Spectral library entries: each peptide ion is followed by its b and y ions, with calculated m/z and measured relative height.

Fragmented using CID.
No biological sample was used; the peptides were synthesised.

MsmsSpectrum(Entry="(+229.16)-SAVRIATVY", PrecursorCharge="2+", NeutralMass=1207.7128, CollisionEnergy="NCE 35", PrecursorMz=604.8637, mass=np.array([182.081, 281.150, 317.202, 322.208, 378.750, 388.239, 414.269, 446.766, 453.234, 464.793, 487.308, 514.327, 566.318, 643.409, 722.420, 756.493, 821.488, 827.530, 892.525, 928.578, 1027.646]), abundance=np.array([2, 3, 6, 10, 6, 6, 30, 1, 1, 19, 11, 100, 1, 3, 3, 1, 5, 8, 6, 5, 4]), ann=["y1", "y2", "b1", "b4^2", "b5^2", "b2", "b6^2", "y8^2", "y4", "b7^2", "b3", "b8^2", "y5", "b4", "y6", "b5", "y7", "b6", "y8", "b7", "b8"])

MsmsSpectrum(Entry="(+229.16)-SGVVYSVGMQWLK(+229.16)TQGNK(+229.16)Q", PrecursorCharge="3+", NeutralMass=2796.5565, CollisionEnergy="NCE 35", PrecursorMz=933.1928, mass=np.array([317.202, 374.224, 402.232, 452.756, 473.292, 504.334, 572.361, 618.377, 631.385, 675.399, 687.927, 735.424, 780.967, 803.457, 822.456, 844.996, 904.505, 910.516, 921.524, 939.027, 947.537, 978.546, 988.561, 998.061, 1032.077, 1062.090, 1090.601, 1109.586, 1147.622, 1212.677, 1237.645, 1261.763, 1326.251, 1374.847, 1423.724, 1536.808, 1560.926, 1877.047]), abundance=np.array([10, 25, 2, 5, 62, 12, 62, 15, 32, 60, 30, 48, 22, 38, 38, 32, 100, 10, 12, 8, 48, 40, 8, 8, 15, 32, 18, 15, 20, 15, 25, 35, 5, 15, 10, 10, 8, 2]), ann=["b1", "b2", "y5^2", "y6^2", "b3", "y2", "b4", "y3", "y7^2", "y4", "y8^2", "b5", "y9^2", "y5", "b6", "y10^2", "y6", "y11^2", "b7", "y12^2", "b13^2", "b8", "y13^2", "b14^2", "y14^2", "b15^2", "b16^2", "b9", "b17^2", "y17^2", "b10", "y7", "b18^2", "y8", "b11", "b12", "y9", "y12"])

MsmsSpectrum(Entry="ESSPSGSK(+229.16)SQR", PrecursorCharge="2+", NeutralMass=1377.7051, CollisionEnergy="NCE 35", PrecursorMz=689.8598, mass=np.array([303.178, 390.210, 417.753, 446.264, 489.780, 538.775, 581.823, 602.804, 625.339, 632.252, 891.521, 978.553, 989.510, 1075.606, 1076.542, 1204.601]), abundance=np.array([2, 3, 1, 9, 1, 59, 30, 2, 100, 1, 5, 2, 1, 7, 7, 9]), ann=["y2", "y3", "y5^2", "y6^2", "y7^2", "b9^2", "y9^2", "b10^2", "y10^2", "b7", "y6", "y7", "b8", "y8", "b9", "b10"])

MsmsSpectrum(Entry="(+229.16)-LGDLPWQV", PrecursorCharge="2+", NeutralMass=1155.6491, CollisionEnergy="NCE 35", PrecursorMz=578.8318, mass=np.array([246.145, 343.254, 400.276, 432.224, 515.303, 529.277, 628.387, 725.440, 757.388, 814.409, 911.519, 1039.577]), abundance=np.array([8, 6, 4, 4, 10, 67, 100, 6, 2, 4, 27, 2]), ann=["y2", "b1", "b2", "y3", "b3", "y4", "b4", "b5", "y6", "y7", "b6", "b7"])

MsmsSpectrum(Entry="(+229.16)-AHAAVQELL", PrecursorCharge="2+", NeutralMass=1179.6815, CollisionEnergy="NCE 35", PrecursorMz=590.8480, mass=np.array([245.186, 290.674, 340.208, 374.229, 404.237, 438.266, 468.759, 502.287, 509.303, 525.301, 580.340, 679.409, 807.467, 936.510]), abundance=np.array([1, 2, 3, 1, 14, 3, 94, 5, 3, 100, 6, 20, 9, 3]), ann=["y2", "b4^2", "b5^2", "y3", "b6^2", "b2", "b7^2", "y4", "b3", "b8^2", "b4", "b5", "b6", "b7"])

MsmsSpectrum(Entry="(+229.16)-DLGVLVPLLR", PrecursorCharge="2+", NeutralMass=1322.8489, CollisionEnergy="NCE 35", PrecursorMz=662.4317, mass=np.array([288.203, 345.197, 458.281, 498.340, 515.303, 597.408, 614.371, 710.492, 727.455, 809.561, 826.524, 866.582, 923.576, 979.666, 1036.660, 1149.745]), abundance=np.array([2, 44, 19, 31, 24, 14, 36, 30, 68, 14, 100, 52, 1, 46, 13, 10]), ann=["y2", "b1", "b2", "y4", "b3", "y5", "b4", "y6", "b5", "y7", "b6", "y8", "b7", "y9", "b8", "b9"])